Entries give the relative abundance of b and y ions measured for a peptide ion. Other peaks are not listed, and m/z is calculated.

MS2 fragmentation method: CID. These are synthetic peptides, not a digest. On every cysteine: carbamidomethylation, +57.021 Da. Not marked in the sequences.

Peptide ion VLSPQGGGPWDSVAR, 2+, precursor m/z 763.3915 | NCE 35
1) 246.156	8 "y2"
2) 300.192	15 "b3"
3) 345.224	5 "y3"
4) 397.245	4 "b4"
5) 432.257	44 "y4"
6) 444.222	1 "y8++"
7) 501.244	1 "y10++"
8) 525.303	13 "b5"
9) 547.283	27 "y5"
10) 565.273	27 "y11++"
11) 582.325	15 "b6"
12) 613.799	999 "y12++"
13) 639.346	23 "b7"
14) 657.315	609 "y13++"
15) 696.367	15 "b8"
16) 713.857	20 "y14++"
17) 733.363	4 "y6"
18) 793.420	1 "b9"
19) 830.416	38 "y7"
20) 887.437	47 "y8"
21) 944.458	47 "y9"
22) 979.500	12 "b10"
23) 1001.480	112 "y10"
24) 1094.526	24 "b11"
25) 1129.538	14 "y11"
26) 1181.559	6 "b12"
27) 1226.591	56 "y12"
28) 1280.627	9 "b13"
29) 1313.623	31 "y13"
30) 1351.664	9 "b14"
31) 1426.707	1 "y14"

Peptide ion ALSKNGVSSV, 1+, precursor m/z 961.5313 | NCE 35
1) 272.160	4 "b3"
2) 400.255	45 "b4"
3) 514.298	245 "b5"
4) 562.283	147 "y6"
5) 571.320	39 "b6"
6) 670.388	999 "b7"
7) 690.378	285 "y7"
8) 757.420	382 "b8"
9) 777.410	554 "y8"
10) 844.452	477 "b9"
11) 890.494	55 "y9"

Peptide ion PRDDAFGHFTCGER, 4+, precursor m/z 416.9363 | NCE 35
1) 152.584	1 "y2++"
2) 175.119	54 "y1"
3) 181.095	6 "y3++"
4) 185.098	67 "b3++"
5) 254.161	48 "b2"
6) 299.472	48 "b8+++"
7) 304.162	51 "y2"
8) 311.634	25 "y5++"
9) 321.808	3 "y8+++"
10) 351.664	41 "b6++"
11) 361.183	349 "y3"
12) 369.188	47 "b3"
13) 380.175	11 "b7++"
14) 382.177	148 "b10+++"
15) 385.169	116 "y6++"
16) 394.510	65 "y10+++"
17) 435.521	81 "b11+++"
18) 448.704	198 "b8++"
19) 453.698	149 "y7++"
20) 471.195	9 "y12+++"
21) 484.215	200 "b4"
22) 521.214	202 "y4"
23) 522.238	121 "b9++"
24) 555.743	999 "y9++"
25) 572.762	142 "b10++"
26) 591.261	349 "y10++"
27) 622.261	138 "y5"
28) 648.775	32 "y11++"
29) 652.777	29 "b11++"
30) 681.288	28 "b12++"
31) 702.321	11 "b6"
32) 706.288	9 "y12++"
33) 759.342	32 "b7"
34) 769.330	87 "y6"
35) 784.339	1 "y13++"
36) 896.401	3 "b8"
37) 906.389	1 "y7"
38) 963.410	2 "y8"
39) 1043.469	1 "b9"
40) 1110.479	1 "y9"

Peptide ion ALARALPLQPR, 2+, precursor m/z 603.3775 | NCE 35
1) 175.119	56 "y1"
2) 185.128	48 "b2"
3) 242.156	33 "b5++"
4) 256.166	74 "b3"
5) 272.172	209 "y2"
6) 305.687	12 "y5++"
7) 347.224	58 "b7++"
8) 362.229	34 "y6++"
9) 397.748	12 "y7++"
10) 400.230	167 "y3"
11) 403.766	20 "b8++"
12) 412.267	208 "b4"
13) 467.795	133 "b9++"
14) 475.798	139 "y8++"
15) 483.304	61 "b5"
16) 511.317	151 "y9++"
17) 513.314	35 "y4"
18) 516.322	38 "b10++"
19) 596.388	348 "b6"
20) 610.367	805 "y5"
21) 693.441	57 "b7"
22) 723.451	376 "y6"
23) 794.488	673 "y7"
24) 806.525	269 "b8"
25) 934.583	999 "b9"
26) 950.589	18 "y8"
27) 1021.627	13 "y9"
28) 1031.636	176 "b10"
29) 1134.711	1 "y10"